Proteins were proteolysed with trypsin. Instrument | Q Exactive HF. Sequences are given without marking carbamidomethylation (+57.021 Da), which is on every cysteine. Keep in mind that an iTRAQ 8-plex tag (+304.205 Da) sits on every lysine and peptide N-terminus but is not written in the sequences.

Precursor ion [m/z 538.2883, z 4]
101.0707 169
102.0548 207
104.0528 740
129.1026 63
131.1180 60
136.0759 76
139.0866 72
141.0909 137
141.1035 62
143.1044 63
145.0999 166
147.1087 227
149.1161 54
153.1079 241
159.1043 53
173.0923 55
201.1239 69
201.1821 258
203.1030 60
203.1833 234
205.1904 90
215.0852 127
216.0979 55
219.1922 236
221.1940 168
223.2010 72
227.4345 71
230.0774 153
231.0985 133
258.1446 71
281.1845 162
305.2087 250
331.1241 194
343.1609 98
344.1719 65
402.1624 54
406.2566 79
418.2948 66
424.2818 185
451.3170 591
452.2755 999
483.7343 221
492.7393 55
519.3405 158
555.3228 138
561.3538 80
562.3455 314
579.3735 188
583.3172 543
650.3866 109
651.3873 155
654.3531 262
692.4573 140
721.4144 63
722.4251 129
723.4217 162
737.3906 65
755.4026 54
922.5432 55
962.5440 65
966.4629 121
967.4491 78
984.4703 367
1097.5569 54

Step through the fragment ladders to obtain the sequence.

The precursor at m/z 538.2883 with charge 4+ has a neutral mass of 2149.124 Da.

y ions: C-terminus first, starting mass water plus a proton (19.018):
y1 451.3170: +432.2992 = K(+304.21)
y2 579.3735: +128.0565 = Q
y3 692.4573: +113.0838 = L/I
y5 922.5432: +230.0859 = a gap that may be E + T (this step gives no order)
The gap from the last y ion to the whole peptide (MH+) is 1227.59, which corresponds to an unread stretch

Beginning at a proton (1.007), read the b ions from the N-terminus:
b1 452.2755: +451.2682 = F with the terminal +304.21
b2 583.3172: +131.0417 = M
b3 654.3531: +71.0359 = A
b4 755.4026: +101.0495 = T
b6 984.4703: +229.0677 = a gap that may be D + N (this step gives no order)
b7 1097.5569: +113.0866 = L/I

From b 1097.5569, y 922.5432 and the neutral mass: 131.04 = M

Partial sequence: FMAT[229.0677]LM[230.0859]LQK. Any L could be I.

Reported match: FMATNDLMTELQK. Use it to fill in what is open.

Gap 229.0677 -> ND (229.070)
Gap 230.0859 -> TE (230.090)
The whole peptide comes to 2149.137 Da, against 2149.124 measured.

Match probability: 99%
Explained peaks:
- 101.0707: immonium Q
- 102.0548: immonium E
- 104.0528: immonium M
- 173.0923: int AT
- 203.1030: int TE-CO
- 216.0979: int TN
- 230.0774: int ND
- 231.0985: int TE
- 305.2087: intact tag
- 331.1241: int TND
- 343.1609: int NDL
- 402.1624: int ATND
- 424.2818: a(1)
- 451.3170: y(1)
- 452.2755: b(1)
- 555.3228: a(2)
- 562.3455: y(2)-NH3
- 579.3735: y(2)
- 583.3172: b(2)
- 654.3531: b(3)
- 692.4573: y(3)
- 737.3906: b(4)-H2O
- 755.4026: b(4)
- 922.5432: y(5)
- 966.4629: b(6)-H2O
- 967.4491: b(6)-NH3
- 984.4703: b(6)
- 1097.5569: b(7)